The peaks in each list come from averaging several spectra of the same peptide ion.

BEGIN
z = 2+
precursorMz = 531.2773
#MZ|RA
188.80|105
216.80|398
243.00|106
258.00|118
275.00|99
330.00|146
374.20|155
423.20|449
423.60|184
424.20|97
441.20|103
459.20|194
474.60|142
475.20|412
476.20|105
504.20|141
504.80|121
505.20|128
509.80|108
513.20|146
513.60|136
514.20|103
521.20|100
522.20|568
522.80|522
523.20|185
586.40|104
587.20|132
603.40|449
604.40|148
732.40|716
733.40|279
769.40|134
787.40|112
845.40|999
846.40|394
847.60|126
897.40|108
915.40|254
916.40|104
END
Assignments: 275.00: y(2); 330.00: b(3); 374.20: y(3); 423.20: y(7)^2+; 441.20: b(4)-18; 459.20: b(4); 475.20: y(4); 476.20: y(4) 13C; 522.20: p-18^2+; 587.20: b(5); 603.40: y(5); 604.40: y(5) 13C; 732.40: y(6); 733.40: y(6) 13C; 769.40: b(7)-18; 787.40: b(7); 845.40: y(7); 846.40: y(7) 13C; 897.40: b(8)-18; 915.40: b(8); 916.40: b(8) 13C
Peptide call: SELEQTVQK, 0.99
Modified residues: none; Formula: C44H76N12O18; Theoretical neutral mass: 1060.5401 Da; Share of listed intensity explained: 66%; Bonds covered: 7 of 8; Order taken from the database: S1-E2

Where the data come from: Species of origin: Danio rerio. MS/MS fragmentation: CID. Fragment tolerance: 0.5 m/z.